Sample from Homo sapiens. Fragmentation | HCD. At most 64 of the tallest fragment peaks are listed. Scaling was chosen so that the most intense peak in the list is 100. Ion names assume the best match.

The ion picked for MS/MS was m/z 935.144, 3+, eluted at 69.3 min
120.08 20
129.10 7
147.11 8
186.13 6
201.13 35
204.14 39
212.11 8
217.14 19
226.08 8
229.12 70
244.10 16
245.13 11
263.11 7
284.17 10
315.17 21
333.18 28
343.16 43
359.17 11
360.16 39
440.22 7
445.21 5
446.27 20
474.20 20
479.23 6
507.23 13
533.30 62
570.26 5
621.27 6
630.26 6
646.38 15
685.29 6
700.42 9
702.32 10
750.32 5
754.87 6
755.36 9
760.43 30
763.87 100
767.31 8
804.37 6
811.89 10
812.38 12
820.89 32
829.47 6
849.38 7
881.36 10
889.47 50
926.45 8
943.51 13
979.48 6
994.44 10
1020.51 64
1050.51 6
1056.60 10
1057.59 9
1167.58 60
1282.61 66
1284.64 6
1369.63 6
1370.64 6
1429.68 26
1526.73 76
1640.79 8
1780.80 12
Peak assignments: 147.11 [y1 +K] | 204.14 [y2 +G] | 333.18 [y3 +E] | 446.27 [y4 +L] | 533.30 [y5 +S] | 646.38 [y6 +I] | 760.43 [y7 +N] | 889.47 [y8 +E] | 1020.51 [y9 +M] | 1167.58 [y10 +F] | 1282.61 [y11 +D] | 1429.68 [y12 +F] | 1526.73 [y13 +P] | 763.87 [y13²⁺] | 1640.79 [y14 +N] | 820.89 [y14²⁺] | 129.10 [y1-H2O] | 186.13 [y2-H2O] | 315.17 [y3-H2O] | 754.87 [y13-H2O²⁺] | 811.89 [y14-H2O²⁺] | 812.38 [y14-NH3²⁺] | 201.13 [int IS] | 212.11 [int NP] | 217.14 [int PF-CO] | 226.08 [int EN-H2O] | 229.12 [int VE] | 244.10 [int EN] | 245.13 [int PF] | 263.11 [int FD] | 343.16 [int VEN] | 359.17 [int NPF] | 360.16 [int PFD] | 440.22 [int VENP] | 474.20 [int NPFD] | 507.23 [int PFDF] | 767.31 [int PFDFME] | 120.08 [F immonium] | 755.36 [y13-H2O²⁺ iso1]
Interpretation: LGFSKVFRVENPFDFMENISLEGK [confident]
Share of listed intensity explained: 85% | Organism: Homo sapiens | Measured neutral mass: 2802.410 Da | Stretches of unproven order: L1-E10